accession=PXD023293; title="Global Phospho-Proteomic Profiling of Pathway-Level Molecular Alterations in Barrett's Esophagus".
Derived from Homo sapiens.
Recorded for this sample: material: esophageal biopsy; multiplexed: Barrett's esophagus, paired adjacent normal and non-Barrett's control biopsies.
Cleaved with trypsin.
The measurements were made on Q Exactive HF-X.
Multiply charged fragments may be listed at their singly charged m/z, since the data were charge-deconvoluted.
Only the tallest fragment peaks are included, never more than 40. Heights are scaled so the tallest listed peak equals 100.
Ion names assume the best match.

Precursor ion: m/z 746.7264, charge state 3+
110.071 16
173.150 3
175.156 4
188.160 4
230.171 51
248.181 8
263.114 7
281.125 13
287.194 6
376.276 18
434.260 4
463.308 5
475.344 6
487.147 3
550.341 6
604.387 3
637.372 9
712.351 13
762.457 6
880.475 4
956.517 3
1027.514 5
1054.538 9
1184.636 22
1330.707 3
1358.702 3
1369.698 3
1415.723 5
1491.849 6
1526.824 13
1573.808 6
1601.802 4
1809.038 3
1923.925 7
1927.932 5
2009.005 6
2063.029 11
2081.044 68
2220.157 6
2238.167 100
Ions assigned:
ion	m/z
y1	376.276
y2	463.308
y3	550.341
y4	637.372
y6	880.475
y8	1054.538
y10	1526.824
b1	287.194
b2	434.260
b4	712.351
b6	1184.636
b8	1358.702
b9	1415.723
b10	1601.802
a8	1330.707
a10	1573.808
p	2238.167
cleaved tag	230.171
Candidates:
  [TMT6plex]-GFYDK[TMT6plex]DSSGWSSSK[TMT6plex] 99%
Modified residues: a TMT 6/10/11-plex tag on the N-terminus, a TMT 6/10/11-plex tag on K5 and a TMT 6/10/11-plex tag on K14
Monoisotopic mass: 2237.1573 Da
Precursor mass error: +0.0 ppm
Backbone bonds with an ion: 10 of 13
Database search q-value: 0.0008
Source protein: ATP-dependent RNA helicase DDX3X (DDX3X, O00571)